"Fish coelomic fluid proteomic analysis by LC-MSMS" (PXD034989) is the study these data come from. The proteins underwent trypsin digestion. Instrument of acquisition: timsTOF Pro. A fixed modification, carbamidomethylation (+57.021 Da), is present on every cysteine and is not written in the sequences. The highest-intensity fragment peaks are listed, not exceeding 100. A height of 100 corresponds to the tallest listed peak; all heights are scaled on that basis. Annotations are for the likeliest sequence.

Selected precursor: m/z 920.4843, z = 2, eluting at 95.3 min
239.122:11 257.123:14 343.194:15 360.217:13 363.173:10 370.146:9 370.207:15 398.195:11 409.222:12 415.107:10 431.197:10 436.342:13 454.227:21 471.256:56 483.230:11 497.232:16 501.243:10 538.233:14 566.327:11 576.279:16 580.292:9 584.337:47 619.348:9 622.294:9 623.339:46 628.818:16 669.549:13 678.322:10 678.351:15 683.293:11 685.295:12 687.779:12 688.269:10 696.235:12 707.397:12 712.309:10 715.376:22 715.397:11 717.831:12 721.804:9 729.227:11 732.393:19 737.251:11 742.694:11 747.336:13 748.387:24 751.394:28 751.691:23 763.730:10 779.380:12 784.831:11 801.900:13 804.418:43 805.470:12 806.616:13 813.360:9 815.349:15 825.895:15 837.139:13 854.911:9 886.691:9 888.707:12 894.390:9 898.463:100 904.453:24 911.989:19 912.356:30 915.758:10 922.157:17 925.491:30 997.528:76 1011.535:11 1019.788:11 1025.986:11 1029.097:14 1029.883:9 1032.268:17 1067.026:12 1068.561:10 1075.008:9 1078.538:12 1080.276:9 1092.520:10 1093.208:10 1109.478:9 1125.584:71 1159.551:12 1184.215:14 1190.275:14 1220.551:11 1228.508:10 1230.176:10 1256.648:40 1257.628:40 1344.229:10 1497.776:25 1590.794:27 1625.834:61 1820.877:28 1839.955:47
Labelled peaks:
m/z 623.339: y5
m/z 751.394: y6
m/z 898.463: y7
m/z 997.528: y8
m/z 1125.584: y9
m/z 1256.648: y10
m/z 628.818: y10 2+
m/z 1497.776: y12
m/z 1625.834: y13
m/z 343.194: b3
m/z 471.256: b4
m/z 584.337: b5
m/z 715.376: b6
m/z 804.418: y13-H2O 2+
m/z 454.227: b4-NH3
m/z 566.327: b5-H2O
m/z 925.491: b8-NH3
m/z 1839.955: prec
m/z 370.207: internal LQQ
Likeliest peptide: TLQQIMQVFQFDTIK (confidence 0.99)
Modified residues: none
Molecular formula: C84H134N20O24S
Intensity explained: 42%
Bonds covered: 9 of 14
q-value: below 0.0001
From protein: Antithrombin-III (serpinc1, A0A8D0D527)
Position in protein: 113-127
Order not shown by the fragments: T1-L2, F11-K15